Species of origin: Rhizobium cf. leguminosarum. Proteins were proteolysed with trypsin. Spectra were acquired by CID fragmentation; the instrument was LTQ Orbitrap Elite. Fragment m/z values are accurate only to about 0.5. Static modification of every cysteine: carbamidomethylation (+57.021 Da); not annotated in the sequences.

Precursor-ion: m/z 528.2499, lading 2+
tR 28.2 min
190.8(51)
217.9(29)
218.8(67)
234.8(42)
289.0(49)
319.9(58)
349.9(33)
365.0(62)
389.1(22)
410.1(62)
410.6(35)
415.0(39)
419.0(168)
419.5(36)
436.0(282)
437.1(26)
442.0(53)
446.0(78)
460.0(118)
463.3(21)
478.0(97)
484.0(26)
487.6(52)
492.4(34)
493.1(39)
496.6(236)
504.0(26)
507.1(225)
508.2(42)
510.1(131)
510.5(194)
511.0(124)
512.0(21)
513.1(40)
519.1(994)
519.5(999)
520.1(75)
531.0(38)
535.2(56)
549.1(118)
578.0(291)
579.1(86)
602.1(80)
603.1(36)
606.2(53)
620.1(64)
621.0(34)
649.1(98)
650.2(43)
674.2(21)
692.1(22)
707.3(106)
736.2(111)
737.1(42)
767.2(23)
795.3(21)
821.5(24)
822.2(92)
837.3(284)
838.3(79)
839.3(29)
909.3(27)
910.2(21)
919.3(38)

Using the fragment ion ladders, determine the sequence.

The precursor appears at m/z 528.2499 with charge 2+; its neutral mass is 1054.485 Da.

y ions in order from the C-terminus, measured from water plus a proton (19.018):
y2 289.0: +270.0 = a gap that could be N + R
y3 436.0: +147.0 = F
y4 507.1: +71.1 = A
y5 578.0: +70.9 = A
y6 649.1: +71.1 = A
y7 736.2: +87.1 = S
y8 837.3: +101.1 = T
The last y ion falls 218.2 short of MH+, which corresponds to a gap that could be A + F, or A + M(+15.99), or M + S

b series | from N-terminus | start H+ (1.007):
b2 218.8: +217.8 = a gap that could be A + F, or A + M(+15.99), or M + S
b3 319.9: +101.1 = T
b5 478.0: +158.1 = a gap that could be A + S, or G + T
b6 549.1: +71.1 = A
b7 620.1: +71.0 = A
b8 767.2: +147.1 = F
What is left from the last b ion to MH+ less water: 270.3 = a gap that could be N + R

Sequence with mass gaps: [217.8 Da]TSAAAF[270.0 Da].

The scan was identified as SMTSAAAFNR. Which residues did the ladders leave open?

Gap 217.8 -> SM (218.073)
Gap 270.0 -> NR (270.144)
Its calculated mass is 1054.487 Da, and the precursor gives 1054.485.

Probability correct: 99%
Labelled peaks:
190.8 a2
218.8 b2
289.0 y2
319.9 b3
389.1 b4-18
419.0 y3-17 or y8^2
436.0 y3
437.1 y3 13C
460.0 b5-18
478.0 b5
507.1 y4
508.2 y4 13C
519.5 p-18^2
531.0 b6-18
549.1 b6
578.0 y5
579.1 y5 13C
602.1 b7-18
603.1 b7-18 13C
620.1 b7
621.0 b7 13C
649.1 y6
650.2 y6 13C
736.2 y7
737.1 y7 13C
767.2 b8
837.3 y8
838.3 y8 13C